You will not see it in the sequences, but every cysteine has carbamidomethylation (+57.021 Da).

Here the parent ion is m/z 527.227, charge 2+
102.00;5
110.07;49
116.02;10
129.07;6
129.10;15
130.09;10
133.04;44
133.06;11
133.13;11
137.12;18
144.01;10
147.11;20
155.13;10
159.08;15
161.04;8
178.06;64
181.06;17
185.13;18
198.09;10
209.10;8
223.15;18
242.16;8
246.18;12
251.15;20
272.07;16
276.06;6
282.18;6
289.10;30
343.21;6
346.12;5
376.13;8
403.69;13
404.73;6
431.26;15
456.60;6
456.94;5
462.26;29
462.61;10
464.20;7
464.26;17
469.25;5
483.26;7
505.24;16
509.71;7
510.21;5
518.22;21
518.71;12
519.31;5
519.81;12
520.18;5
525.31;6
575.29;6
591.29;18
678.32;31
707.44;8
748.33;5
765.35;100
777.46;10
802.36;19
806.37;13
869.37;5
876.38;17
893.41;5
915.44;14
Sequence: CQSSCGQVK (firm, 99%)
Formula: C39H68N14O16S2 | Matched intensity: 40% | From protein: Neurogenic locus notch homolog protein 2 (NOTCH2, Q04721) | Taxon: Homo sapiens | Residues whose order the peaks leave open: G6-Q7
Assignments: y1 at 147.11, y2 at 246.18, y4 at 431.26, y5 at 591.29, y6 at 678.32, y7 at 765.35, y8 at 893.41, b2 at 289.10, b3 at 376.13, y1-H2O at 129.10, y1-NH3 at 130.09, y7-NH3 at 748.33, y8-NH3 at 876.38, b2-NH3 at 272.07, a1 at 133.04, precursor-H2O++ at 518.22, precursor-NH3++ at 518.71, internal-CGQ at 346.12

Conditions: Species sampled: Homo sapiens. Conditions of this sample: extract: whole proteome; method: triplex SILAC (light/medium/heavy), basic reversed-phase fractionation, Q Exactive; silac mix: light lenalidomide 1 uM, medium lenalidomide 10 uM, heavy DMSO; fraction: 04. The protein sample was treated with trypsin for digestion. MS/MS fragmentation: HCD.